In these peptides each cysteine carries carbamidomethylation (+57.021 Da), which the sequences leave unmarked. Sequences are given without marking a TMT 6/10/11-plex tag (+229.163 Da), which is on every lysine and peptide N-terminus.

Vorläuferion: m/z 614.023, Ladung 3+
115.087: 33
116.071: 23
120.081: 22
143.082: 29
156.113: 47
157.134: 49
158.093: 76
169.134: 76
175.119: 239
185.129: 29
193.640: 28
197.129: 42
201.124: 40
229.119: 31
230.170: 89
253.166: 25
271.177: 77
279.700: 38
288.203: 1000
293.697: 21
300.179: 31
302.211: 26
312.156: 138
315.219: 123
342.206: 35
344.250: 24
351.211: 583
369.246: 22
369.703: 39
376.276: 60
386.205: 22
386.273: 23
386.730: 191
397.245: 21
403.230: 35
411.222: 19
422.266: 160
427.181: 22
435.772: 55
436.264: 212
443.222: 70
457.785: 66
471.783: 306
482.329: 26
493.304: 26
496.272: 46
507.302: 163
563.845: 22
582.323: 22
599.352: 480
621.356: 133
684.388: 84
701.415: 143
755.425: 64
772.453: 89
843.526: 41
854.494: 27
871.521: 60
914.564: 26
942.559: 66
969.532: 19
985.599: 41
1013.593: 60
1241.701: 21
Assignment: RISDAVAALDPVDLR
Conf.: 99%
Other possibilities: none
Modified residues: only the fixed ones | Chemical formula: C77[13C]4H139N22[15N]O25 | Monoisotopic mass: 1839.0417 Da | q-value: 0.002 | Protein: Myomesin 2 (Myom2, Q14BI5) | Location: 470-484 | Species: Mus musculus | Measured neutral mass: 1839.047 Da | Peptide ends: one end was not made by the enzyme
What each peak is:
* 175.119 = y1
* 288.203 = y2
* 403.230 = y3
* 599.352 = y5
* 300.179 = y5²⁺
* 969.532 = y9
* 386.273 = b1
* 193.640 = b1²⁺
* 293.697 = b3²⁺
* 701.415 = b4
* 351.211 = b4²⁺
* 772.453 = b5
* 386.730 = b5²⁺
* 871.521 = b6
* 436.264 = b6²⁺
* 942.559 = b7
* 471.783 = b7²⁺
* 1013.593 = b8
* 507.302 = b8²⁺
* 563.845 = b9²⁺
* 1241.701 = b10
* 621.356 = b10²⁺
* 158.093 = y1-NH3
* 271.177 = y2-NH3
* 386.205 = y3-NH3
* 582.323 = y5-NH3
* 482.329 = b2-NH3
* 684.388 = b4-NH3
* 342.206 = b4-H2O²⁺
* 755.425 = b5-NH3
* 854.494 = b6-NH3
* 843.526 = a6
* 914.564 = a7
* 985.599 = a8
* 115.087 = int. AA-CO
* 143.082 = int. AA
* 157.134 = int. AL-CO
* 169.134 = int. PV-CO
* 185.129 = int. AL
* 197.129 = int. PV
* 201.124 = int. IS
* 229.119 = int. LD
* 312.156 = int. DPV
* 427.181 = int. DPVD
* 230.170 = whole tag

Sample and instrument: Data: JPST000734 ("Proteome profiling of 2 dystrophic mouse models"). Sample source (organism): Mus musculus. Conditions of this sample: strain: C57BL/6 background; material: tibialis anterior muscle; health: mixed: healthy and Duchenne muscular dystrophy models; multiplexed genotypes: wild type, mdx, mdx52 (3 mice each); fraction: IEF fraction 49. Enzymatic digestion was performed using trypsin. Fragmentation: HCD; instrument: Q Exactive.